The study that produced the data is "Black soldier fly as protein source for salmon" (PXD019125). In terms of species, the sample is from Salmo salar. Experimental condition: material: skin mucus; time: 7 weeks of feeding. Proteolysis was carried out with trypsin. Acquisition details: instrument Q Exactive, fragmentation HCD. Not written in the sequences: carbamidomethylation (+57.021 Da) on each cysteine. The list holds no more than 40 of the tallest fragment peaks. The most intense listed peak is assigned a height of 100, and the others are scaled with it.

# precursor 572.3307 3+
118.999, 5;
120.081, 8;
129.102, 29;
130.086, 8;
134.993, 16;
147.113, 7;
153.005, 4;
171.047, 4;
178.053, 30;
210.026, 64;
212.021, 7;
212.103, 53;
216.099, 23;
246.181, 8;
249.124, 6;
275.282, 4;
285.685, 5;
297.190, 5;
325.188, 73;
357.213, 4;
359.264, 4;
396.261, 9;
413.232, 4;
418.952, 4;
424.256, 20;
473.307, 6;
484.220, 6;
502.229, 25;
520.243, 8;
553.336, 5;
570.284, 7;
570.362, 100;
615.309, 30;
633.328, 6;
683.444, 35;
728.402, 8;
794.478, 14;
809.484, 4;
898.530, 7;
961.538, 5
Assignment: EFKDLLASQLPNLVK (0.99)
Formula: C79H131N19O23
Calculated mass: 1713.9665 Da
Error: +2.2 ppm
Precursor neutral mass: 1713.970 Da
Stretches of unproven order: E1-D4, L6-A7, S8-Q9
Matched peaks: immonium F (120.081); y1-H2O (129.102); y1-NH3 (130.086); y1 (147.113); int(PN) (212.103); int(SQ) (216.099); y2 (246.181); a2 (249.124); y5²⁺ (285.685); int(LPN) (325.188); int(KDL) (357.213); y3 (359.264); int(PNLV) (424.256); y4 (473.307); b4-H2O (502.229); b4 (520.243); y5-NH3 (553.336); y5 (570.362); b5-H2O (615.309); b5 (633.328); y6 (683.444); b6-H2O (728.402); y7-NH3 (794.478); y8 (898.530)